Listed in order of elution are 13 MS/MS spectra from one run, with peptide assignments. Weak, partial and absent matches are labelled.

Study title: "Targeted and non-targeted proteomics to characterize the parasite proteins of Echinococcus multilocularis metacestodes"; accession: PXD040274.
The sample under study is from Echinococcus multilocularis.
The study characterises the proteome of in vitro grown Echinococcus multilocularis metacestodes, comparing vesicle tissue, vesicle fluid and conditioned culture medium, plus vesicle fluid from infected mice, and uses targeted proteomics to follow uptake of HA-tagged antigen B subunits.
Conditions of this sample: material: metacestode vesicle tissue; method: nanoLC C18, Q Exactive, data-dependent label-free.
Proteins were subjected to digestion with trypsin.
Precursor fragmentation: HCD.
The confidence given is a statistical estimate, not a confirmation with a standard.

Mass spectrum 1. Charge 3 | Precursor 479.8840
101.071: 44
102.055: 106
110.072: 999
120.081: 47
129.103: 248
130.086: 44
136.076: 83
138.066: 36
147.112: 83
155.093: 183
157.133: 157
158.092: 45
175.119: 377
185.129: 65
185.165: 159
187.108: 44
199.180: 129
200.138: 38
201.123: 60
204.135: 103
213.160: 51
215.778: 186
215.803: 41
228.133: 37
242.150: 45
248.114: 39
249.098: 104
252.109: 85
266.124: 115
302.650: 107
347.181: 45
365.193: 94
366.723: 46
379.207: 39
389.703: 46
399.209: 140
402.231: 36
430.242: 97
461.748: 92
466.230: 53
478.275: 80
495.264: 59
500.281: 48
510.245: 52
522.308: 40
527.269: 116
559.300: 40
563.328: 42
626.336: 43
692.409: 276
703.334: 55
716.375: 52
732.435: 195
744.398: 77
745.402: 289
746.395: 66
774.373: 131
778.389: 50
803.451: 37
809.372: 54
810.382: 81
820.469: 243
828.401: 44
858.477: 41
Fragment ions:
- 110.072: Imm-H
- 129.103: y1-H2O
- 102.055: a1
- 204.135: y2
- 147.112: y1
- 495.264: y5
- 778.389: y7
- 389.703: y7(2+)
- 187.108: y2-NH3
- 130.086: y1-NH3
First choice: EATNDEPWGPHGK
Estimated probability: 50%
Another precursor seems to contribute: HNLLESDVQSHR (3+, m/z 478.91): y1 175.119, b2 252.109, b3 365.193, y3 399.209, b4 478.275, y4 527.269, y5 626.336, b7 809.372

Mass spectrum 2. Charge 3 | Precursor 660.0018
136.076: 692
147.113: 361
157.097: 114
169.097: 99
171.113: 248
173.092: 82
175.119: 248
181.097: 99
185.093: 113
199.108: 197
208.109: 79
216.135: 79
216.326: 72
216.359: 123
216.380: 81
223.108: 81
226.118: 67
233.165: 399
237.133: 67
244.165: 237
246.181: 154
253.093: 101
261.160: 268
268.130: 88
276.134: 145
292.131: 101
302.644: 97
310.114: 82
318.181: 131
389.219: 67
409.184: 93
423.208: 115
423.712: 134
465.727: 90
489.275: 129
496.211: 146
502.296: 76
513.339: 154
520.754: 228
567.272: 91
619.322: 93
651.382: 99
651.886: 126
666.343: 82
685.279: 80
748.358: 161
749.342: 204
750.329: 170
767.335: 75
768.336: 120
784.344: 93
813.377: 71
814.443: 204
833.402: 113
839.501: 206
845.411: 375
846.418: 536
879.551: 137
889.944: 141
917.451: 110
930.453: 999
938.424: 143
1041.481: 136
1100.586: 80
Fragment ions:
- 147.113: y1
- 171.113: a2
- 839.501: y8
- 199.108: b2
- 513.339: y5
- 246.181: y2
- 889.944: y17(2+)
- 181.097: b2-H2O
- 619.322: y11(2+)
- 268.130: b3-H2O
- 1100.586: y10
First choice: TPSTANPAHC[Carbamidomethyl]TPQTPAVVK isolated at M+1
Estimated probability: 90%
PTMs: carbamidomethylation on C10
Explained intensity: 17%
Bonds covered: 7 of 18
Order not fixed by the main ion series: T1-P2, S3-A8, C10-T11, P12-T14, P15-V17

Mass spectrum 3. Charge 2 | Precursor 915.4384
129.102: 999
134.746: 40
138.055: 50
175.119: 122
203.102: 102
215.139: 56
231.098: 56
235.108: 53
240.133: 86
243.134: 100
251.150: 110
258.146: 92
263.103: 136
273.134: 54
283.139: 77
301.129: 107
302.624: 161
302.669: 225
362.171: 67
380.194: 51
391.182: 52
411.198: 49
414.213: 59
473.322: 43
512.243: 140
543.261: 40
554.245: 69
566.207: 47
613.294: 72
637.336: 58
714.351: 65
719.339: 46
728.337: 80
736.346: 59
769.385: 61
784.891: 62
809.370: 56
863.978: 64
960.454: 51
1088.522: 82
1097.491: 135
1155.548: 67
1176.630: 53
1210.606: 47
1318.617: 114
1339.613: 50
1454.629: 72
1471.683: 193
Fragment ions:
- 1471.683: y13
- 512.243: y4
- 1318.617: b12
- 203.102: a2
- 283.139: int PGQ
- 784.891: b14(2+)
- 769.385: b7
- 414.213: int IYH
- 736.346: y13(2+)
- 231.098: b2
- 380.194: int HLE
- 411.198: int PGQQ
- 719.339: b13-H2O(2+)
First choice: TEKPGQQSEGIYHLEN
Estimated probability: 90%
PTMs: none
Explained intensity: 23%
Bonds covered: 5 of 15
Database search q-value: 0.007
Taxon: Echinococcus multilocularis
Order not fixed by the main ion series: T1-E2, P4-Q7, S8-Y12, H13-L14, E15-N16

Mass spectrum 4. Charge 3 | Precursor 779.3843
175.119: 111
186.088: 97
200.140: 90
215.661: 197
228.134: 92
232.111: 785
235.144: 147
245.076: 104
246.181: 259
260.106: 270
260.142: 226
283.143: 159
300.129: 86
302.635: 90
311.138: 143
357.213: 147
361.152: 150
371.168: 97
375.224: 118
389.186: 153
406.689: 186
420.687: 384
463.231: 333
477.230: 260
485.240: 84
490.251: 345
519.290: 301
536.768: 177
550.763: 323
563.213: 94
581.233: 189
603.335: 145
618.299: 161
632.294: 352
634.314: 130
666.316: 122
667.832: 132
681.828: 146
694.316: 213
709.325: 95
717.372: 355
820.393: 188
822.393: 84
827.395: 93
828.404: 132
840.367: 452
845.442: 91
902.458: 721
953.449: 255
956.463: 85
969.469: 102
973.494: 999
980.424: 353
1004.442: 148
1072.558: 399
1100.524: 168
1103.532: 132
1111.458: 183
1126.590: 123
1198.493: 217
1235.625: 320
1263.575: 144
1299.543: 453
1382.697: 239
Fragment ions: none made
First choice: unidentified

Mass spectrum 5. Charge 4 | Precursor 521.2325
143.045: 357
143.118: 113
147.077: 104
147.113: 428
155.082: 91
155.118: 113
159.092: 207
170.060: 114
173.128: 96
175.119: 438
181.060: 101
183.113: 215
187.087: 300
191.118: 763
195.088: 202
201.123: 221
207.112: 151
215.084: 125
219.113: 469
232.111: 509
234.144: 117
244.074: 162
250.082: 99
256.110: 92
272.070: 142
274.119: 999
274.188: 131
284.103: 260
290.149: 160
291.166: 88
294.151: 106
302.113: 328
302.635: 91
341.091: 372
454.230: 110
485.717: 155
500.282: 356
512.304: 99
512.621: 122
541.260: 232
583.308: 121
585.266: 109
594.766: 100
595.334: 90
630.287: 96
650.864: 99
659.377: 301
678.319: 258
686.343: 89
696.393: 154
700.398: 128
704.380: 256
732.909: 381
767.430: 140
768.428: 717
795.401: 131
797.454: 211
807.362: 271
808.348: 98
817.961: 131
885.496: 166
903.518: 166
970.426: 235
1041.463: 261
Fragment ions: none made
First choice: unknown

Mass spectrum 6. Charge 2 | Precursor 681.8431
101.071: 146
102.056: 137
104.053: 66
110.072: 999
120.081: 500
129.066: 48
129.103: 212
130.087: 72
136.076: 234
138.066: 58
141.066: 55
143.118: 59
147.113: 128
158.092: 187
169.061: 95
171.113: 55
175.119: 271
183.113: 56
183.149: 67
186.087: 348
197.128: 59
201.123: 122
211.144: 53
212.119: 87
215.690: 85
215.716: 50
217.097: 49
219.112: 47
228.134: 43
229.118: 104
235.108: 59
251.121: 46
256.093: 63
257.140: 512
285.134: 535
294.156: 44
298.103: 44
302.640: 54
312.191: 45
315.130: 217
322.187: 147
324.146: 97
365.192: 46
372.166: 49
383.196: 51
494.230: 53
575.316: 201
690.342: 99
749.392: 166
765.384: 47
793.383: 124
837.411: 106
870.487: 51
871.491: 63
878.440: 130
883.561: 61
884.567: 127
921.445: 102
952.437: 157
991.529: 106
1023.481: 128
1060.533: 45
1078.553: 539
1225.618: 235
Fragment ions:
- 129.103: y1-H2O
- 101.071: Imm-Q
- 102.056: Imm-E
- 878.440: y7
- 147.113: y1
- 130.087: y1-NH3
- 104.053: Imm-M
- 228.134: b2
First choice: LNQEQLDMLMK
Estimated probability: 35%

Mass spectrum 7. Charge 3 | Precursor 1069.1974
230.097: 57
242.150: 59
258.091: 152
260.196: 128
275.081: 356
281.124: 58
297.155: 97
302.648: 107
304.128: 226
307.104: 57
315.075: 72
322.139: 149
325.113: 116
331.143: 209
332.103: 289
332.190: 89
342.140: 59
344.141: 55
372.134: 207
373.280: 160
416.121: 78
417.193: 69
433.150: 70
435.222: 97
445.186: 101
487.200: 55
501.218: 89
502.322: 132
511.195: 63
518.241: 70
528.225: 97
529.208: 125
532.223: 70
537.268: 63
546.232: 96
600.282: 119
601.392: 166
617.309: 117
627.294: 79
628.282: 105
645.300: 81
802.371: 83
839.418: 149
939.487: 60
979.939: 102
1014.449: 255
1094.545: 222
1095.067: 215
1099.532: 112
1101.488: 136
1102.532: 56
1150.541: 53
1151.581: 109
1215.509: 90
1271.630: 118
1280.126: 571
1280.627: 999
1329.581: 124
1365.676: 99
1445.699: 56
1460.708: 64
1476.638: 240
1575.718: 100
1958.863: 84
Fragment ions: none made
First choice: unknown

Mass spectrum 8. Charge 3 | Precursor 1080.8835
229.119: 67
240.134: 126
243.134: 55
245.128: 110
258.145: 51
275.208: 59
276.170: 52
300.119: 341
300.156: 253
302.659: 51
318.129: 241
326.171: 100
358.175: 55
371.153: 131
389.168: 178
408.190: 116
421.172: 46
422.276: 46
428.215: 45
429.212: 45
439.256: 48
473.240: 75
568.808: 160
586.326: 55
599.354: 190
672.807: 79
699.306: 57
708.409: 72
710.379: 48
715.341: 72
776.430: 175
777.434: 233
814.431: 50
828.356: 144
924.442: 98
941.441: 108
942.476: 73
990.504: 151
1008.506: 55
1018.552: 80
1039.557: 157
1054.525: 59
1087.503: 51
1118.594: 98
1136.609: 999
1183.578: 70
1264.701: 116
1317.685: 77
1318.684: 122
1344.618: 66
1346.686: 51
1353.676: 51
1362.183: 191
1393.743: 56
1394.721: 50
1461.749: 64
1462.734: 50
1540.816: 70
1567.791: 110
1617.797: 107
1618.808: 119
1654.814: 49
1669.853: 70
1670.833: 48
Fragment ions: none made
First choice: unknown

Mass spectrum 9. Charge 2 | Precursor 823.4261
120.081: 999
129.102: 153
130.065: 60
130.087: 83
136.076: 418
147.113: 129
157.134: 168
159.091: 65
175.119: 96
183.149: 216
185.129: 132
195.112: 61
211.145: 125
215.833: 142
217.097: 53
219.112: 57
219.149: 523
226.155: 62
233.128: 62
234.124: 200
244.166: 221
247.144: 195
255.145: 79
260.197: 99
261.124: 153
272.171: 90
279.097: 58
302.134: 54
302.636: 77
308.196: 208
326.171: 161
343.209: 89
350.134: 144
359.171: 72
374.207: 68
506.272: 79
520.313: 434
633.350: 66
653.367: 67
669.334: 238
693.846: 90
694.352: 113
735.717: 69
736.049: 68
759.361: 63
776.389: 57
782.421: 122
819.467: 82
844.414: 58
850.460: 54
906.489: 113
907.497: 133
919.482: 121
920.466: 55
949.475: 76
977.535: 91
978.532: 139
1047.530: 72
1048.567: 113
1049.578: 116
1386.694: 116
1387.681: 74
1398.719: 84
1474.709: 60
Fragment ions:
- 129.102: y1-H2O
- 147.113: y1
- 1398.719: y14-NH3
- 130.087: y1-NH3
- 1047.530: y10
First choice: [Acetyl]-TSTPAVVIDVGSGLC[Carbamidomethyl]K
Estimated probability: 45%
Alternative assignments: KSHEGFGFTLNGVPR, probability 15%
Another precursor seems to contribute: FVSDFAAGSLEPYIK (2+, m/z 822.42): b2 247.144, y2 260.197, y4 520.313, y8 906.489, y9 977.535, y10 1048.567

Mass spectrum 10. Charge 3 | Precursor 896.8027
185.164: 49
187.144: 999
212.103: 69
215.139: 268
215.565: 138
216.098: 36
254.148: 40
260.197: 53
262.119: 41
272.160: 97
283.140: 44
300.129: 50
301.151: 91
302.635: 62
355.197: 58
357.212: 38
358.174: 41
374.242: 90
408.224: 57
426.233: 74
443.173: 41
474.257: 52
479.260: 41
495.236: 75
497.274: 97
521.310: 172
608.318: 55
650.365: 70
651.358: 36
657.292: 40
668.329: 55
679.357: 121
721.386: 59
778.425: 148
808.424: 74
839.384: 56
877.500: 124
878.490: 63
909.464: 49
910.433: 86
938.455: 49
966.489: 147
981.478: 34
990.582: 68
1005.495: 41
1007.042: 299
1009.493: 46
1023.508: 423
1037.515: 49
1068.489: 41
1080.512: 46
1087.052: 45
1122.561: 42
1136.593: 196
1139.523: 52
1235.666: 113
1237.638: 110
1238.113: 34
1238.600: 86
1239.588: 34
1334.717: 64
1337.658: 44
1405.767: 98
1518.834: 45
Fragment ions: none made
First choice: unassigned

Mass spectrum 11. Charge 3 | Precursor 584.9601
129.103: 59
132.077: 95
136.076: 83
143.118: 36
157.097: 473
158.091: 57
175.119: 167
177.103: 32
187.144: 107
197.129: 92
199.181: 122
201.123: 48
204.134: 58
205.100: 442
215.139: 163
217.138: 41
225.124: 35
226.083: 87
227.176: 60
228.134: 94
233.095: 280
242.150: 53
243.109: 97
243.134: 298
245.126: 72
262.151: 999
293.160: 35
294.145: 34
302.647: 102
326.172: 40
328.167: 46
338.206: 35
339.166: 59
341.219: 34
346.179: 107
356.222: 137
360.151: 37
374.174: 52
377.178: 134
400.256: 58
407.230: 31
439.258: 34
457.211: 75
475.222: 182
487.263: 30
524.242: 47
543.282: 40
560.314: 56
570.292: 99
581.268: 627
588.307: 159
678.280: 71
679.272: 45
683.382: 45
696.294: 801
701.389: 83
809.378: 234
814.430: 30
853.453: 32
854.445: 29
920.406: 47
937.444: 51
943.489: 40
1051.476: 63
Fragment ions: none made
First choice: no peptide assigned

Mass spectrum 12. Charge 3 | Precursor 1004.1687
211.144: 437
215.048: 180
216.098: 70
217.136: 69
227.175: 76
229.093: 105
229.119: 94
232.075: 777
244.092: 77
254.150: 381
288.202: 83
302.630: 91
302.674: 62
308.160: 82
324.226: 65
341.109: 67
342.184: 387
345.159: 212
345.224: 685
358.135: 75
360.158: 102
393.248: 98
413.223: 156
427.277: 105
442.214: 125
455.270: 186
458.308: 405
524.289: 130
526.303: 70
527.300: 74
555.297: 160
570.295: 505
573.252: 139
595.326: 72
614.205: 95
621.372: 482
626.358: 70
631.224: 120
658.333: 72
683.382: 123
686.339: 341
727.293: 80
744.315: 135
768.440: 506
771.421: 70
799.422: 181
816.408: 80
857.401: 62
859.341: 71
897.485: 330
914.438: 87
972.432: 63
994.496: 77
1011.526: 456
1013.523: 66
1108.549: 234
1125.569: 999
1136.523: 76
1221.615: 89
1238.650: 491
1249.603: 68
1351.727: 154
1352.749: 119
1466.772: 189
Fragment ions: none made
First choice: unknown

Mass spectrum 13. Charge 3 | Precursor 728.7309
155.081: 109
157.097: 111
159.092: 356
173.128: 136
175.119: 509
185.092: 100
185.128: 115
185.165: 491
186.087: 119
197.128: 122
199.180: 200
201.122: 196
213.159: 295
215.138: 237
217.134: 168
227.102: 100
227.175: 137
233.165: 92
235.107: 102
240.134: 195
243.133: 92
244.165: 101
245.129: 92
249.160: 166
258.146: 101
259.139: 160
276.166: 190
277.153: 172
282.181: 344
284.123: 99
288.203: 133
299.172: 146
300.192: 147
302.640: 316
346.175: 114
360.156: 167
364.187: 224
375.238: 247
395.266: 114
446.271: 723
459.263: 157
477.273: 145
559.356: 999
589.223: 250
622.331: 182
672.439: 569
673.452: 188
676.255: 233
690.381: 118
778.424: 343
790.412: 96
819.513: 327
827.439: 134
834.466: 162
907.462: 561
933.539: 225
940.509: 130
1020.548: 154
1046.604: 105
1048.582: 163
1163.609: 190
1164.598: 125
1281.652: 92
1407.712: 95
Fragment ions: none made
First choice: unidentified